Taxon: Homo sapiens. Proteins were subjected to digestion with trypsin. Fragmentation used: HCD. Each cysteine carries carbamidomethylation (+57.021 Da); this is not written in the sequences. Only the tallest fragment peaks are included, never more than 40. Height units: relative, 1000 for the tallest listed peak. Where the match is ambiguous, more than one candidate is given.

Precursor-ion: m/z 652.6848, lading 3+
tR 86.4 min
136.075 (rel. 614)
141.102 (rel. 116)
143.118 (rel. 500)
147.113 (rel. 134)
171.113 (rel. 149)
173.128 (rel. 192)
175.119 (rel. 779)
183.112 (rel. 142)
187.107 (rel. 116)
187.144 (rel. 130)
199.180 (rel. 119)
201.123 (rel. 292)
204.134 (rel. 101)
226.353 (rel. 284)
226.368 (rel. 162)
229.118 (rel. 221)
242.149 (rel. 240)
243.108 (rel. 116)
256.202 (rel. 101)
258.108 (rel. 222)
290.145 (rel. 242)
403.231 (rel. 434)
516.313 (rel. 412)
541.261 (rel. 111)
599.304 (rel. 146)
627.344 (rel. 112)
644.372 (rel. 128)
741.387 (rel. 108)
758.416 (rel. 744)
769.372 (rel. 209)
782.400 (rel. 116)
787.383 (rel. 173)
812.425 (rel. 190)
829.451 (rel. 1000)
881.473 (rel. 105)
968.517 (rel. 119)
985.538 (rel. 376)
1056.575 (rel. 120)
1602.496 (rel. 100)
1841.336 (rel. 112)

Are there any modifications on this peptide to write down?
The answer is no.

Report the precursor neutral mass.
Neutral mass: 1955.033 Da; formula: (m/z − 1.00728) × 3.

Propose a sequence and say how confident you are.
1) LDLQETSLAGVANQLLDR - very high, 99%

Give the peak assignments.
175.119 y1+ +R, 290.145 y2+ +D, 403.231 y3+ +L, 516.313 y4+ +L, 644.372 y5+ +Q, 758.416 y6+ +N, 829.451 y7+ +A, 985.538 y9+ +GV, 1056.575 y10+ +A, 229.118 b2+ +LD, 599.304 b5+ +LQE, 787.383 b7+ +TS, 627.344 y5-NH3+, 741.387 y6-NH3+, 812.425 y7-NH3+, 968.517 y9-NH3+, 769.372 b7-H2O+, 201.123 a2+, 143.118 internal-VA-CO, 171.113 internal-VA, 242.149 internal-LQ, 243.108 internal-NQ, 258.108 internal-QE